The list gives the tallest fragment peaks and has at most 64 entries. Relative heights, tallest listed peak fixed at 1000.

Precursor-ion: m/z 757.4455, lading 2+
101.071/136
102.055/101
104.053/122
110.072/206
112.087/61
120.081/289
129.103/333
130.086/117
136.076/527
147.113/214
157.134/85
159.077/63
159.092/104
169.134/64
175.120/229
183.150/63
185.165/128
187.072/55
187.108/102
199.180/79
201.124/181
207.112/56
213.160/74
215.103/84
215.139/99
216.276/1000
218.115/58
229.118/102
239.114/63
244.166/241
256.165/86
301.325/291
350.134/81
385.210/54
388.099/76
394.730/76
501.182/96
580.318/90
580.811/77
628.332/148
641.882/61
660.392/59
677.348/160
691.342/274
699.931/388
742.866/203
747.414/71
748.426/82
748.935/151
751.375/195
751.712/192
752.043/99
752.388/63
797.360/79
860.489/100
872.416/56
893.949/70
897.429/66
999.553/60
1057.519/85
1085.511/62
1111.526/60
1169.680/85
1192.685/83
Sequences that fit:
#1 DVIGLRISPLQFR, almost certain
PTMs: none; Elemental formula: C69H116N20O18; Mass error: -0.8 ppm; Matched intensity: 23%; Cleavages seen: 8 of 12; Protein: Coatomer subunit alpha (Copa, Q8CIE6); Taxon: Mus musculus; Measured neutral mass: 1512.876 Da; Order taken from the database: I3-G4, L5-R6, P9-Q11
Explained peaks: 175.120 = y1 | 660.392 = y5 | 747.414 = y6 | 860.489 = y7 | 699.931 = y12²⁺ | 215.103 = b2 | 385.210 = b4 | 1192.685 = b11 | 1169.680 = y10-NH3 | 641.882 = y11-NH3²⁺ | 187.108 = a2 | 748.426 = prec-H2O²⁺ | 748.935 = prec-NH3²⁺ | 101.071 = Q immonium | 112.087 = R-NH3 immonium | 120.081 = F immonium

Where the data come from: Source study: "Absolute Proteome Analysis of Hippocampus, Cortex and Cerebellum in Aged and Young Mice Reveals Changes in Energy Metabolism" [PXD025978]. organism=Mus musculus. The sample: strain: C57BL/10J; extract: SDS lysate, MED FASP LysC and trypsin digest. Proteins were subjected to digestion with trypsin. Data were collected with HCD fragmentation on Q Exactive HF.